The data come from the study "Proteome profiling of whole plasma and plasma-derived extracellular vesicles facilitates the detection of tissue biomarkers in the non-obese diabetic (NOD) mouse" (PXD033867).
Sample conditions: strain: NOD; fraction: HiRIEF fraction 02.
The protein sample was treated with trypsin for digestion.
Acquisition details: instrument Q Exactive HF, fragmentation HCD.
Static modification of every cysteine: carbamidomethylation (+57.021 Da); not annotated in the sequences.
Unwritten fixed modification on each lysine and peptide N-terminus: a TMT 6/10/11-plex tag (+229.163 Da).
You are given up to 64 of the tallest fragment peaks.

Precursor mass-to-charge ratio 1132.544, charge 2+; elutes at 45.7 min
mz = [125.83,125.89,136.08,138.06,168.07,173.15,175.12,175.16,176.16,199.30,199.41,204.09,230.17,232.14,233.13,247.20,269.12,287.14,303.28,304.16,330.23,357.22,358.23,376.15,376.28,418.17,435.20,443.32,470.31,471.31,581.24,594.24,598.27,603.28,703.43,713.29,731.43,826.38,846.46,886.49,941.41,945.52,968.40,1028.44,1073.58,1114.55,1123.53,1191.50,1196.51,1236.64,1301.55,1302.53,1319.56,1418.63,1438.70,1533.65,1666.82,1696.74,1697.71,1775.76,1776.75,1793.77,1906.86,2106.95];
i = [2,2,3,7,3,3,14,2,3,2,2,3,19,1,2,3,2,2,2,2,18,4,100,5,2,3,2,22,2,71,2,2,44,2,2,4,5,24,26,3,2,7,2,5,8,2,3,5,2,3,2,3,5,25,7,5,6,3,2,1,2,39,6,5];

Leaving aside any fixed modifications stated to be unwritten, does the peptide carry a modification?
The answer is no.

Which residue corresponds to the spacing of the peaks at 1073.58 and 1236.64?
The step is 163.06; tyrosine (Y) has residue mass 163.06 and matches it.

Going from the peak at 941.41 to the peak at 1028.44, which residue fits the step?
The gap equals 87.03 and corresponds to serine (S), which has a residue mass of 87.03.

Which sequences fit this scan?
* QIPYDVQYSDIDYMER, firm

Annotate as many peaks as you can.
mz,ion
136.08,immonium Y
175.12,y1
230.17,tag ion
287.14,y2-17
304.16,y2
330.23,a1
358.23,b1
376.15,int(PYD)
418.17,y3-17
435.20,y3
443.32,a2
471.31,b2
581.24,y4-17
598.27,y4
603.28,int(PYDVQ)
703.43,a4
713.29,y5
731.43,b4
826.38,y6
846.46,b5
941.41,y7
945.52,b6
1028.44,y8
1073.58,b7
1123.53,parent-18^2+
1191.50,y9
1236.64,b8
1301.55,y10-18
1302.53,y10-17
1319.56,y10
1418.63,y11
1438.70,b10
1533.65,y12
1666.82,b12
1775.76,y14-18
1776.75,y14-17
1793.77,y14
1906.86,y15

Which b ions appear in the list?
b1, b2, b4, b5, b6, b7, b8, b10 and b12.

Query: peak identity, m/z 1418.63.
Ion y11 is the peak at m/z 1418.63: the last 11 residues (VQYSDIDYMER), charge 1+.

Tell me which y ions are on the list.
y1, y2, y3, y4, y5, y6, y7, y8, y9, y10, y11, y12, y14 and y15.